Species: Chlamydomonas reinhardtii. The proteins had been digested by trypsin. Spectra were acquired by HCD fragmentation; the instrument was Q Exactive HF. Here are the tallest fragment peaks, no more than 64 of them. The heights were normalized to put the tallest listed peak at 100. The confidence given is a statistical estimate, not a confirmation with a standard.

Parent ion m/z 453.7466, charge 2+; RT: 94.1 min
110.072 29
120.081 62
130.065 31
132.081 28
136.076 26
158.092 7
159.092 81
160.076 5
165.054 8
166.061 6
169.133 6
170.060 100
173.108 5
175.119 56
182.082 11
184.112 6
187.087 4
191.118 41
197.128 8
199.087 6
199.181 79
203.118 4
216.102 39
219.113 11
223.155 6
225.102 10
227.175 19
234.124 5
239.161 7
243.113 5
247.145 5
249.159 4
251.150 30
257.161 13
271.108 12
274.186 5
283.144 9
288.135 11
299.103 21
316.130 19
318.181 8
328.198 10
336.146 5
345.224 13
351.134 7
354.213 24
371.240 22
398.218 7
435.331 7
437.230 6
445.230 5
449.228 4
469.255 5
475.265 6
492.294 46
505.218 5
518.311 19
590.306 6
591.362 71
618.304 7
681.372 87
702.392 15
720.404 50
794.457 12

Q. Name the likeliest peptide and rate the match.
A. WEVFAVR 99%

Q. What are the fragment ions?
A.
y1 175.119
y2 274.186
y3 345.224
y4 492.294
y5 591.362
y6 720.404
b2 316.130
y1-NH3 158.092
y2-NH3 257.161
y3-NH3 328.198
y4-NH3 475.265
y6-H2O 702.392
a2 288.135
precursor-NH3 2+ 445.230
internal VFA 318.181
immonium F 120.081
immonium W 159.092

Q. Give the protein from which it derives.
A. Uncharacterized protein (CHLRE_11g467611v5, A0A2K3D7F6), residues 177 to 183.